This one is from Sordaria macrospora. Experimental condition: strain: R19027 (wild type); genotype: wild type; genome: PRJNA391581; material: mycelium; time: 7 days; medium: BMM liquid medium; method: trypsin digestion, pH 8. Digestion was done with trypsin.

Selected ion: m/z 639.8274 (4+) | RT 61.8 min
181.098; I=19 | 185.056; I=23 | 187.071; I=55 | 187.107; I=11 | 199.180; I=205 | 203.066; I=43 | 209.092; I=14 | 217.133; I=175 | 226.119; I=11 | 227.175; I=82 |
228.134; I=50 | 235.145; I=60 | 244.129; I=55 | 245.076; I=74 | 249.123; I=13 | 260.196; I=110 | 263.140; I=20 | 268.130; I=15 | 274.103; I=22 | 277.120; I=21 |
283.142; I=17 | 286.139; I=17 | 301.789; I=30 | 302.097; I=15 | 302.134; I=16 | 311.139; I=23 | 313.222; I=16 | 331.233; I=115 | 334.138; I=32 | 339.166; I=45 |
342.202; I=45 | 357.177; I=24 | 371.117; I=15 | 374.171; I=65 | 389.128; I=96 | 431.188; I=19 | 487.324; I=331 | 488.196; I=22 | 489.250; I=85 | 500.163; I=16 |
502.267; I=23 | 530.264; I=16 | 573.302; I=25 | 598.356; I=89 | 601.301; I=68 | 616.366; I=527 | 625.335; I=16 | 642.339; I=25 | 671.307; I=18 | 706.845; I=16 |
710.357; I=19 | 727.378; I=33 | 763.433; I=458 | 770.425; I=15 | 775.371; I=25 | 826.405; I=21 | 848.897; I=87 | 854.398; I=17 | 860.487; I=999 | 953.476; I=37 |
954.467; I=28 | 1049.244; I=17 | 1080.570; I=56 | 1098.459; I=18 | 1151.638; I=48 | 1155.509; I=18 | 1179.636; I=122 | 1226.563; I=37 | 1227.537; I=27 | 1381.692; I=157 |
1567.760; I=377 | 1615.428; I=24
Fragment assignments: 260.196 is y2, 331.233 is y3, 487.324 is y5, 616.366 is y6, 763.433 is y7, 860.487 is y8, 227.175 is b2, 342.202 is b3, 642.339 is b6, 1080.570 is b9, 1179.636 is b10, 1381.692 is b12, 1567.760 is b14, 848.897 is b15²⁺, 313.222 is y3-H2O, 598.356 is y6-H2O, 775.371 is b14-H2O²⁺, 199.180 is a2, 1151.638 is a10, 185.056 is internal-SD-H2O, 187.071 is internal-DA, 187.107 is internal-VS, 203.066 is internal-SD, 228.134 is internal-GVA, 235.145 is internal-YV-CO, 244.129 is internal-DK, 245.076 is internal-DE, 263.140 is internal-YV, 268.130 is internal-EGV-H2O, 274.103 is internal-SDA, 283.142 is internal-FY-CO, 286.139 is internal-EGV, 302.097 is internal-DAD, 302.134 is internal-VSD, 311.139 is internal-FY, 334.138 is internal-FEG, 357.177 is internal-EGVA, 374.171 is internal-EPF, 389.128 is internal-SDAD, 431.188 is internal-PFEG, 601.301 is internal-PFEGVA
Possible sequences:
#1 LLDKGDKFYVSDADEPFEGVALK, almost certain, 99%
Monoisotopic mass: 2555.2795 Da
Precursor error: +0.4 ppm
Share of listed intensity explained: 84%
Backbone bonds with an ion: 13 of 22
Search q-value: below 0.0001
Source protein: Uncharacterized protein (SMACR_04197, A0A8S8ZMU5)
Taxon: Sordaria macrospora
Neutral mass: 2555.280 Da
Residues whose order the peaks leave open: K4-D6, K7-Y9, S11-D12, A13-D14, G19-V20, L22-K23